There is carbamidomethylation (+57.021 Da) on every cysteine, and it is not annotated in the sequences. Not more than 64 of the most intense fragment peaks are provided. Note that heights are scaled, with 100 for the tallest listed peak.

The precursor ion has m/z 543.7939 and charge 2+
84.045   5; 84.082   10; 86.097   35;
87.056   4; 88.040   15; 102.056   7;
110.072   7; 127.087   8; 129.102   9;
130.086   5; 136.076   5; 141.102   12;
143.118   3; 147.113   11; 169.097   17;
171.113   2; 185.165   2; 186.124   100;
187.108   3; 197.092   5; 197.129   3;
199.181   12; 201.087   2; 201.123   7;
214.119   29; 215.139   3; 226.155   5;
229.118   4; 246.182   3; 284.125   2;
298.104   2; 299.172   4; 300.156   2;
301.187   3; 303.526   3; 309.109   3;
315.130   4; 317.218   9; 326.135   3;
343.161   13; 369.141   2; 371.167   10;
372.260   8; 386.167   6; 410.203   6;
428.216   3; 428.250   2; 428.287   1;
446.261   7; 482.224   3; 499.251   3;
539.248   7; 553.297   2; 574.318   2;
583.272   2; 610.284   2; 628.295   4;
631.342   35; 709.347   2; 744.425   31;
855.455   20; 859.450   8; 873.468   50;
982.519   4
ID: NVELGQEAVK
Probability: 99%
Competing matches: none close
PTMs: none; Formula: C46H79N13O17; Theoretical neutral mass: 1085.5717 Da; Precursor error: +1.4 ppm; Intensity explained: 72%; Bond coverage: 8 of 9; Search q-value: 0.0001; Neutral mass: 1085.573 Da
Fragment annotation:
84.045   5 "immonium E-H2O"; 84.082   10 "immonium K-NH3"; 86.097   35 "immonium L/I";
87.056   4 "a1"; 88.040   15 "none"; 102.056   7 "immonium E";
110.072   7 "none"; 127.087   8 "none"; 129.102   9 "y1-H2O";
130.086   5 "y1-NH3"; 136.076   5 "none"; 141.102   12 "none";
143.118   3 "internal-LG-CO"; 147.113   11 "y1"; 169.097   17 "none";
171.113   2 "internal-LG"; 185.165   2 "none"; 186.124   100 "a2";
187.108   3 "none"; 197.092   5 "b2-NH3"; 197.129   3 "none";
199.181   12 "none"; 201.087   2 "internal-EA"; 201.123   7 "internal-VE-CO";
214.119   29 "b2"; 215.139   3 "none"; 226.155   5 "none";
229.118   4 "internal-VE"; 246.182   3 "y2"; 284.125   2 "none";
298.104   2 "none"; 299.172   4 "internal-LGQ"; 300.156   2 "internal-ELG";
301.187   3 "none"; 303.526   3 "none"; 309.109   3 "none";
315.130   4 "internal-GQE"; 317.218   9 "y3"; 326.135   3 "b3-NH3";
343.161   13 "b3"; 369.141   2 "none"; 371.167   10 "none";
372.260   8 "none"; 386.167   6 "internal-GQEA"; 410.203   6 "none";
428.216   3 "internal-ELGQ"; 428.250   2 "y4-H2O"; 428.287   1 "none";
446.261   7 "y4"; 482.224   3 "none"; 499.251   3 "none";
539.248   7 "none"; 553.297   2 "none"; 574.318   2 "y5";
583.272   2 "none"; 610.284   2 "none"; 628.295   4 "none";
631.342   35 "y6"; 709.347   2 "none"; 744.425   31 "y7";
855.455   20 "y8-H2O"; 859.450   8 "none"; 873.468   50 "y8";
982.519   4 "none"

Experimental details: Biological source: Schistosoma mansoni. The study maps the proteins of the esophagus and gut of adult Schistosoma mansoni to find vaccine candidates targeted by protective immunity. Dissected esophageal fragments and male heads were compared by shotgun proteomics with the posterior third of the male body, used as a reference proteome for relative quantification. Sample conditions: material: esophageal fragment; time: adult, 45 days after mouse infection. Digestion of the proteins employed trypsin.